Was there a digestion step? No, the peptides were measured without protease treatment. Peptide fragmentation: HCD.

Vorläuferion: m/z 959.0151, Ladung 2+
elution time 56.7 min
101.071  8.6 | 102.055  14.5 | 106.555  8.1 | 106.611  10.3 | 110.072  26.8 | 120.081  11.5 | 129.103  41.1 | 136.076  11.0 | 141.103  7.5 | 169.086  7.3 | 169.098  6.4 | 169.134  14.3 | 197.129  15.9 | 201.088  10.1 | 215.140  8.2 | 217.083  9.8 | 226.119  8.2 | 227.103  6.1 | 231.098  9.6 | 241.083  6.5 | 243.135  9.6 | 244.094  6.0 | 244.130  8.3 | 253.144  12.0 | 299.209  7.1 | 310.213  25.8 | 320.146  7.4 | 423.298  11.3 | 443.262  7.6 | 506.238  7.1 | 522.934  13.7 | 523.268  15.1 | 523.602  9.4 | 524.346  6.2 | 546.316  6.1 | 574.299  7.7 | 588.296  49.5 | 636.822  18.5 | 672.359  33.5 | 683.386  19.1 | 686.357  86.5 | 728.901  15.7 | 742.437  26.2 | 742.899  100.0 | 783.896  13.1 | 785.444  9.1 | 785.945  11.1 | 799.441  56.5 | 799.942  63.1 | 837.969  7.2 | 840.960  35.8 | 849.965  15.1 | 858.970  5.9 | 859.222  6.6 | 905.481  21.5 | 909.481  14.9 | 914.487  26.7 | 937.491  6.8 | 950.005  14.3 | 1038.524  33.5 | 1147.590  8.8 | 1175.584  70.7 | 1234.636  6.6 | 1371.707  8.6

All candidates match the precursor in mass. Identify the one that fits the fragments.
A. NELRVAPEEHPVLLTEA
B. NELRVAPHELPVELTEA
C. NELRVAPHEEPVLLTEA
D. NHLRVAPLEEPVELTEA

Answer A: NELRVAPEEHPVLLTEA. Ion types: b and y; matched: 17 for A, 8 for B, 15 for C and 5 for D.

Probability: 99%
Peak assignments:
mz,ion
102.055,immonium E
110.072,immonium H
141.103,internal AP-CO
169.098,internal AP
169.134,internal PV-CO
197.129,internal PV
201.088,y2-H2O
215.140,internal LT
227.103,internal PE
231.098,internal TE
243.135,internal EL
244.094,b2
310.213,internal PVL
320.146,y3
423.298,internal PVLL
524.346,internal PVLLT
546.316,y5
588.296,b10^2
636.822,b11^2
683.386,b6
686.357,b12^2
742.437,y7
742.899,b13^2
799.441,b14^2
799.942,b14^2 M+1
840.960,b15-H2O^2
849.965,b15^2
905.481,b16-H2O^2
909.481,b8
914.487,b16^2
950.005,parent-H2O^2
1038.524,b9
1147.590,a10
1175.584,b10
1234.636,y11
1371.707,b12